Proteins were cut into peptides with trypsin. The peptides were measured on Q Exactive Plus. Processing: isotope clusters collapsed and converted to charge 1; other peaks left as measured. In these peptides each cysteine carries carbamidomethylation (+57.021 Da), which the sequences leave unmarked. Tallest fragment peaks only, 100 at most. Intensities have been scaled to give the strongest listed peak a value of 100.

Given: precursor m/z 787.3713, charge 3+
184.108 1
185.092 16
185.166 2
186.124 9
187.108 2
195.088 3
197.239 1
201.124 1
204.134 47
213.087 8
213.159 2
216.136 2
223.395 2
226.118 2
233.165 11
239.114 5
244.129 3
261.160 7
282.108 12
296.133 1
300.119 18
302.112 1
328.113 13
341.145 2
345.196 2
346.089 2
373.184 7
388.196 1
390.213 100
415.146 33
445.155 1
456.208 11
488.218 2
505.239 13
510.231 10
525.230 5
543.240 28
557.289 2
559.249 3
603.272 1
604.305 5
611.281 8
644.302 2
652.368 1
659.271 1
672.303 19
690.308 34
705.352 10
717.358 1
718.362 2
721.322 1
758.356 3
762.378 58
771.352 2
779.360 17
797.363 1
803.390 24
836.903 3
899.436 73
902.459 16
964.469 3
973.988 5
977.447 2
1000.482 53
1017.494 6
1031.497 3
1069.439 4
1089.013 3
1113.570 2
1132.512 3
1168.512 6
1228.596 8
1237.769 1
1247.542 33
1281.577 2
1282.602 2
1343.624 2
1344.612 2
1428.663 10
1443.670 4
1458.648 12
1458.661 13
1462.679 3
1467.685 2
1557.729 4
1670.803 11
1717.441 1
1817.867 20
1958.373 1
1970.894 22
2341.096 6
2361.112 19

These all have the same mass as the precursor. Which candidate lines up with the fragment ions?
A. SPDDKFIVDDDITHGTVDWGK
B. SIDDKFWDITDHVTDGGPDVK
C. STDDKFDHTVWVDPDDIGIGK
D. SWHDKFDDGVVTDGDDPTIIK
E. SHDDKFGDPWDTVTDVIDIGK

A
b and y ions matched in the spectrum: 28 for A, 1 for B, 1 for C, 0 for D and 1 for E.

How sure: near certain, 99%
Assigned peaks: b2 (185.092), internal IV-CO (185.166), y2-H2O (186.124), y2-NH3 (187.108), internal HG (195.088), internal TV (201.124), y2 (204.134), internal PD (213.087), internal IV (213.159), internal DK-CO (216.136), internal FI-CO (233.165), internal TH (239.114), internal DK (244.129), internal FI (261.160), b3-H2O (282.108), internal THG (296.133), b3 (300.119), internal DW (302.112), internal PDD (328.113), internal DDD (346.089), y3-NH3 (373.184), y3 (390.213), b4 (415.146), internal VDDD (445.155), internal PDDK (456.208), y4-NH3 (488.218), y4 (505.239), b5-H2O (525.230), b5 (543.240), y10++ (557.289), internal PDDKF (603.272), y5 (604.305), b6 (690.308), y6 (705.352), y13-NH3++ (721.322), y20+++ (758.356), y7 (762.378), y14++ (779.360), b7 (803.390), y8 (899.436), b8 (902.459), b18-NH3++ (977.447), y9 (1000.482), b9 (1017.494), y10 (1113.570), b10 (1132.512), y11 (1228.596), b11 (1247.542), y12 (1343.624), b13-H2O (1443.670), y13 (1458.648), y14 (1557.729), y15 (1670.803), y16 (1817.867), b18 (1970.894)